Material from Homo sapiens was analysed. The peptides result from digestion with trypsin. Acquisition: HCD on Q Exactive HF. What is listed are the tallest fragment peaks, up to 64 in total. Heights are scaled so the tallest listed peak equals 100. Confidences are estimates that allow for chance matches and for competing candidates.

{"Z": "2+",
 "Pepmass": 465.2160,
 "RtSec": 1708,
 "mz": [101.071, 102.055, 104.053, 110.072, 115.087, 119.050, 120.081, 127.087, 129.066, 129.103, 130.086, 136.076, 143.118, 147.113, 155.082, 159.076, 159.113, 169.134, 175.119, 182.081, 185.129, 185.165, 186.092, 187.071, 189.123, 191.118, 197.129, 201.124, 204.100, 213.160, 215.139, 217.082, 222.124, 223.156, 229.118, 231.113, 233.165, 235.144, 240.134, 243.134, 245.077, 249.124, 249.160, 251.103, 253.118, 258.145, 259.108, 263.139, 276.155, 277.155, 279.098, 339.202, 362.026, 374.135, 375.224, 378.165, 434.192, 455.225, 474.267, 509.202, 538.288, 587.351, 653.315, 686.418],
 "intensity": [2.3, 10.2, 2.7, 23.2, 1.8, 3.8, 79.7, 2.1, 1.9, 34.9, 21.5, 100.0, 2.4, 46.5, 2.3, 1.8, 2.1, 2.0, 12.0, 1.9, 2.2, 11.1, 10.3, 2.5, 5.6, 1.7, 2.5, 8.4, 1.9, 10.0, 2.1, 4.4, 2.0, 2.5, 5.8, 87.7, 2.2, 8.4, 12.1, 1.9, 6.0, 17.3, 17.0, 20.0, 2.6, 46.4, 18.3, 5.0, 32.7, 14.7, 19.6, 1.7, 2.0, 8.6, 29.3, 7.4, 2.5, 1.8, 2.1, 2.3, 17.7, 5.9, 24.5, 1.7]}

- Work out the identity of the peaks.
  102.055,a1+
120.081,imm. F
129.103,y1-H2O+
130.086,y1-NH3+
136.076,imm. Y
147.113,y1+
201.124,internal-VE-CO
229.118,internal-VE
235.144,internal-YV-CO
249.124,a2+
251.103,internal-DY-CO
258.145,y2-H2O+
259.108,b2-H2O+
263.139,internal-YV
276.155,y2+
279.098,internal-DY
374.135,b3-H2O+
375.224,y3+
378.165,internal-DYV
538.288,y4+
653.315,y5+

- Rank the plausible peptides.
  EFDYVEK
Confidence: 99%